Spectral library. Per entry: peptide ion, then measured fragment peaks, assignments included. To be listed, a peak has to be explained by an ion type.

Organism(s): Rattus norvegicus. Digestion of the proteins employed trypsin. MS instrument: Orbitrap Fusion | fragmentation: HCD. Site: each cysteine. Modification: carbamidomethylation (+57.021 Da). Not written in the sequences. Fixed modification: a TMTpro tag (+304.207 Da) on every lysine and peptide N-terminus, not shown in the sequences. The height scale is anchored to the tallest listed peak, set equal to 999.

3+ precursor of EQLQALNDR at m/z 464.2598
157.134 125 AL-CO internal
158.093 109 y1-NH3
175.119 544 y1
185.129 84 AL internal
200.103 33 QA internal
230.077 42 ND internal
273.120 86 y2-NH3
290.147 35 y2
305.215 291 intact tag
349.683 84 y6-H2O^2+
387.163 126 y3-NH3
404.189 169 y3
406.263 135 a1
434.258 845 b1
500.246 23 y4-NH3
517.274 205 y4
534.322 261 a2
544.305 44 b2-H2O
562.317 999 b2
571.284 52 y5-NH3
588.311 516 y5
675.401 97 b3
698.358 45 y6-H2O
699.343 148 y6-NH3
716.369 137 y6
829.451 24 y7
Confidence: 99%

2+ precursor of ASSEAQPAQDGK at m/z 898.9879
226.118 479 QP internal
297.156 103 AQP internal
305.215 449 intact tag
348.257 98 a1
376.252 699 b1
412.183 142 PAQD internal
463.284 128 b2
508.343 999 y2
550.317 149 b3
623.369 163 y3
651.363 125 a4
679.360 587 b4
750.397 562 b5
751.428 301 y4
850.460 322 a6
878.455 726 b6
919.521 744 y6
1030.556 110 y7-NH3
Confidence: 99%